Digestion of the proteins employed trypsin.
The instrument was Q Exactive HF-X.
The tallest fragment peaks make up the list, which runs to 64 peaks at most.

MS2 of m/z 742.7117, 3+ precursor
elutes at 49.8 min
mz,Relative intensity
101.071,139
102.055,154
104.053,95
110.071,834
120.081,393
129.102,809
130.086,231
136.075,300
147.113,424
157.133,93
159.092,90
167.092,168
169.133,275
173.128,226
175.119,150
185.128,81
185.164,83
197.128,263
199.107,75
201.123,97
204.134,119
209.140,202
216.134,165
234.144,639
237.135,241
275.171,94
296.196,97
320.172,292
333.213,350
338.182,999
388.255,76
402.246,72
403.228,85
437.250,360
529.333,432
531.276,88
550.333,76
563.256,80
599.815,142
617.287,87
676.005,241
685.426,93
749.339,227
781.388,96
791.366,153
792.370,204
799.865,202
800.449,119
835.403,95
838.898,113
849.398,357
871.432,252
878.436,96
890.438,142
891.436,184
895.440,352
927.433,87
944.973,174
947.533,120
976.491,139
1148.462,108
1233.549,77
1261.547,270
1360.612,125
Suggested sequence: SLHVLDTFDGH(cam)FDGVPVVSK
Match confidence: moderate
Peak annotations: 110.07 -> imm. H, 120.08 -> imm. F, 129.10 -> y1-H2O, 130.09 -> y1-NH3, 147.11 -> y1, 169.13 -> internal VP-CO, 173.13 -> a2, 197.13 -> internal VP, 201.12 -> b2, 209.14 -> internal HV-CO, 216.13 -> y2-H2O, 234.14 -> y2, 237.14 -> internal HV, 296.20 -> internal VPV, 320.17 -> b3-H2O, 333.21 -> y3, 338.18 -> b3, 437.25 -> b4, 529.33 -> y5, 550.33 -> b5, 599.82 -> y11^2, 676.01 -> y18^3, 685.43 -> y7, 781.39 -> y14^2, 799.87 -> b14^2, 800.45 -> y8, 838.90 -> y15^2, 849.40 -> b15^2, 895.44 -> y16^2, 944.97 -> y17^2